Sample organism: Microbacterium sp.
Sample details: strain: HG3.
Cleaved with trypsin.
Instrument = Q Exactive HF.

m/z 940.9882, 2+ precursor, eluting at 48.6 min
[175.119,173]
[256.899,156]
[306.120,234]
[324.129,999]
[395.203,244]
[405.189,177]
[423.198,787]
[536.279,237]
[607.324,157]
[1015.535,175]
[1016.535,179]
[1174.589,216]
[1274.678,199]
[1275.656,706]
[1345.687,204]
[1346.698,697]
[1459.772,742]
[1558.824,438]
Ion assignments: b3 at 324.129, b4 at 423.198, a4 at 395.203, b5 at 536.279, b3-H2O at 306.120, y13 at 1345.687, y12 at 1274.678, y9 M+1 at 1016.535, b4-H2O at 405.189, y9 at 1015.535, y1 at 175.119, b6 at 607.324
Rank 1: EGHVIATGTPSELITAER
Reliability: 90%
Formula: C80H133N23O29
Share of listed intensity explained: 56%
Backbone bonds with an ion: 6 of 17
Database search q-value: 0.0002
Precursor neutral mass: 1879.962 Da